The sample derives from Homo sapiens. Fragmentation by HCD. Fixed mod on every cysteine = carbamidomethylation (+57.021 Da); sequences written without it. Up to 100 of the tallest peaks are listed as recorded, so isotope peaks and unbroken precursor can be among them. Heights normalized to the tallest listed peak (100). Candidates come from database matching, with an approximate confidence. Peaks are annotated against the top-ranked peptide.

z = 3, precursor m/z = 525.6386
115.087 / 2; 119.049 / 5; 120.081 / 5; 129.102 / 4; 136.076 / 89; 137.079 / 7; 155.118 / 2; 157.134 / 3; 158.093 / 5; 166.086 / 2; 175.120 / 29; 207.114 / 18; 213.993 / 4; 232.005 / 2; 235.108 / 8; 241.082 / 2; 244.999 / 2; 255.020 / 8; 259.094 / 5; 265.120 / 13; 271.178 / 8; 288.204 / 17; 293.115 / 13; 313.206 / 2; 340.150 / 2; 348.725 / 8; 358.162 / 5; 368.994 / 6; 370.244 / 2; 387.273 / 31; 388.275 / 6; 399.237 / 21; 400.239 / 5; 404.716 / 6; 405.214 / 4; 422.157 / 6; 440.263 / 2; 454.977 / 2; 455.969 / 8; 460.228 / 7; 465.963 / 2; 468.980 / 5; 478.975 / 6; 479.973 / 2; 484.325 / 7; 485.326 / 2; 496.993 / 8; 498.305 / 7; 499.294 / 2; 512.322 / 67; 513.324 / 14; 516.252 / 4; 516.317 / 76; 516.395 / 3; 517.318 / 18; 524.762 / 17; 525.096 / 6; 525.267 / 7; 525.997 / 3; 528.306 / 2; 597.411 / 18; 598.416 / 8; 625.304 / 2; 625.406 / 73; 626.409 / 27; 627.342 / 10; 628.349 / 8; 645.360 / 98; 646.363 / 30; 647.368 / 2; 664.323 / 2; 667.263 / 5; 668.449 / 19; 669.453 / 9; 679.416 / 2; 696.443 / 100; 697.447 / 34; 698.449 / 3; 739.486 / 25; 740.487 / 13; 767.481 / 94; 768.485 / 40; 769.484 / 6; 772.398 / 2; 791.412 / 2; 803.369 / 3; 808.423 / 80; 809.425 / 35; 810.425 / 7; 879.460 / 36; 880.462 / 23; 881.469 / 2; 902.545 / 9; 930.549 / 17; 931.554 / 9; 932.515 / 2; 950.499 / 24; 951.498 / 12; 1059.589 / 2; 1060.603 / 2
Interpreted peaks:
imm. Y: 136.076
imm. Y 13C: 137.079
y1-NH3: 158.093
y1: 175.120
internal AY-CO: 207.114
internal AY: 235.108
internal EE-H2O: 241.082
internal EE: 259.094
internal YE-CO: 265.120
y2-NH3: 271.178
y2: 288.204
internal YE: 293.115
b5²⁺: 313.206
internal EEV-H2O: 340.150
b6²⁺: 348.725
internal EEV: 358.162
y3-NH3: 370.244
y3: 387.273
y3 13C: 388.275
b3: 399.237
b3 13C: 400.239
y6²⁺: 404.716
y6²⁺ 13C: 405.214
internal YEE: 422.157
a4: 484.325
a4 13C: 485.326
y4-H2O: 498.305
y4-NH3: 499.294
b4: 512.322
b4 13C: 513.324
y4: 516.317
y4 13C: 517.318
a5: 597.411
a5 13C: 598.416
b5: 625.406
b5 13C: 626.409
y5: 645.360
y5 13C: 646.363
y5 13C2: 647.368
a6: 668.449
a6 13C: 669.453
b6-NH3: 679.416
b6: 696.443
b6 13C: 697.447
b6 13C2: 698.449
a7: 739.486
a7 13C: 740.487
b7: 767.481
b7 13C: 768.485
b7 13C2: 769.484
y6: 808.423
y6 13C: 809.425
y6 13C2: 810.425
y7: 879.460
y7 13C: 880.462
y7 13C2: 881.469
a8: 902.545
b8: 930.549
b8 13C: 931.554
y8: 950.499
y8 13C: 951.498
b9: 1059.589
Rank 1: RLELLAAYEEVIR - almost certain
Formula: C71H119N19O21
Calculated monoisotopic mass: 1573.8828 Da
Mass error: +7.1 ppm
Intensity explained: 89%
Backbone bonds with an ion: 10 of 12
Protein match: Drebrin (DBN1, Q16643)
Protein positions: 10-22
Protein's organism: Homo sapiens